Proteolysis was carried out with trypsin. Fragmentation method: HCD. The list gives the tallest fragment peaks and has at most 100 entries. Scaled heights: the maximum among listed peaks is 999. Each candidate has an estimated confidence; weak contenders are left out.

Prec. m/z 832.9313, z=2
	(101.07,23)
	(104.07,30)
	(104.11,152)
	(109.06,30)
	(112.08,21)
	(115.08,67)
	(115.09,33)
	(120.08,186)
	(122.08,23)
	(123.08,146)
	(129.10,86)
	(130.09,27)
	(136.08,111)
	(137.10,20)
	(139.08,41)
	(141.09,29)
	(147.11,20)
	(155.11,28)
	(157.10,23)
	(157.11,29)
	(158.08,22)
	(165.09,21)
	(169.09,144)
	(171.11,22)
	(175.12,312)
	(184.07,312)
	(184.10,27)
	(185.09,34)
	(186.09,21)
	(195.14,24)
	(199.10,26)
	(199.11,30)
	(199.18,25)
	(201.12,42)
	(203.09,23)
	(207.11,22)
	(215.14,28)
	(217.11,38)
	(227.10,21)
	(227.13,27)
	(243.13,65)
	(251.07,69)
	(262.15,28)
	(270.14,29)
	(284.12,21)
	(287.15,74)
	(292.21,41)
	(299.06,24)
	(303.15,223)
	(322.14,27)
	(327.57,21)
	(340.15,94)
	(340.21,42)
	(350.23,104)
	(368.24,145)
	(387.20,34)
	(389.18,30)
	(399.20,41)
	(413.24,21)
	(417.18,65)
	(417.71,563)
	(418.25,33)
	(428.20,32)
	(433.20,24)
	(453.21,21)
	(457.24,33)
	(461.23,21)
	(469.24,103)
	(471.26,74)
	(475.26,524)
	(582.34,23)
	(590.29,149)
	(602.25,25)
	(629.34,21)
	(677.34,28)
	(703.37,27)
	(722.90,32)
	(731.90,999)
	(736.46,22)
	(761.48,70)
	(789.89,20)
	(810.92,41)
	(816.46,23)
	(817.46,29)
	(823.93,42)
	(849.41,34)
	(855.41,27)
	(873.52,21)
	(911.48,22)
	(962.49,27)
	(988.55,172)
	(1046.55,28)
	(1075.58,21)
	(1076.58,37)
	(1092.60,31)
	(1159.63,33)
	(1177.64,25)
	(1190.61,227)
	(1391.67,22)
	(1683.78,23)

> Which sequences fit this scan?
SDFRLTELLN[Deamidated]SNVR
Match confidence: 99%

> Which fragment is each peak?
120.08 [Imm-F], 157.11 [y1-18], 175.12 [y1], 322.14 [a3], 475.26 [y4], 590.29 [y5], 703.37 [y6], 722.90 [y12-18^2], 731.90 [y12^2], 816.46 [y7], 823.93 [parent-18^2], 849.41 [b7], 962.49 [b8], 1046.55 [y9], 1075.58 [b9], 1159.63 [y10], 1190.61 [b10], 1391.67 [b12]

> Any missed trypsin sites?
After R4; 1 in total.

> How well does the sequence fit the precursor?
m/z (calc) = 832.9338; error = -2.9 ppm.

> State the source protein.
Vitellogenin-1 (VTG1, P87498, Gallus gallus), residues 827 to 840.

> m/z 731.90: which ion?
The signal at m/z 731.90 corresponds to y12^2, namely the last 12 residues (FRLTELLNSNVR), charge 2+.